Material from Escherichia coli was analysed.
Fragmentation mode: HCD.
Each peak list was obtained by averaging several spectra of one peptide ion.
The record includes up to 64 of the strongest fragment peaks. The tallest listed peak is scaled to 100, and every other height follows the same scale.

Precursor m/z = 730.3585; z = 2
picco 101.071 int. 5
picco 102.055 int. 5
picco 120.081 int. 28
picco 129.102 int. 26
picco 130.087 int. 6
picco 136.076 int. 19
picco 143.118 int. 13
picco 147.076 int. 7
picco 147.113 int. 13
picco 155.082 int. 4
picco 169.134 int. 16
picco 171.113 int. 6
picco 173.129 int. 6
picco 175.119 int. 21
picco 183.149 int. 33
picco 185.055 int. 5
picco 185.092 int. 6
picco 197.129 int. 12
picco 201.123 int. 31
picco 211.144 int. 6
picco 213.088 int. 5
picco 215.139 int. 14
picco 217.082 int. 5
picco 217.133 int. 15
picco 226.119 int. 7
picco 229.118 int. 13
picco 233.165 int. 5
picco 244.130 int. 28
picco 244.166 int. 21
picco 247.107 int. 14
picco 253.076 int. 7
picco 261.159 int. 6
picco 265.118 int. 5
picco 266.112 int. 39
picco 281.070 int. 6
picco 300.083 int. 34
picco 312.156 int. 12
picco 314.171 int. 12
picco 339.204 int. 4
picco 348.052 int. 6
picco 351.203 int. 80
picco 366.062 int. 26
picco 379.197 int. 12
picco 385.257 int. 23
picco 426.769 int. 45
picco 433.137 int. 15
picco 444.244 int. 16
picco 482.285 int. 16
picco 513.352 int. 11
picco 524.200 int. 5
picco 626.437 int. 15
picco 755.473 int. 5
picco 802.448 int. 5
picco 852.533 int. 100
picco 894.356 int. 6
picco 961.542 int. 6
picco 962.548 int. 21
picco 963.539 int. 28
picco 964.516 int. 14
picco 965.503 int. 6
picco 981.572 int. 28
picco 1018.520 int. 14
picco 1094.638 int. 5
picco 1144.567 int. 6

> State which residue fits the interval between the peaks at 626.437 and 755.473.
The separation is 129.036, consistent with glutamate (E) at residue mass 129.043.

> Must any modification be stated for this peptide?
Yes. Modification entry: dioxidation on C2.

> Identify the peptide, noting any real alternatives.
DC[Dioxidation]DIEPELKPIR (firm)

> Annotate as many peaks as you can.
102.055 -> immonium E, 175.119 -> y1, 348.052 -> b3-H2O, 366.062 -> b3, 385.257 -> y3, 426.769 -> y7^2+, 482.285 -> y8-H2O^2+, 513.352 -> y4, 626.437 -> y5, 755.473 -> y6, 852.533 -> y7, 981.572 -> y8

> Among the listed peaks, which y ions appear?
y1, y3, y4, y5, y6, y7 and y8.

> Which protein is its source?
Peptidase T (pepT, P29745), residues 342 to 353.

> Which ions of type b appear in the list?
b3.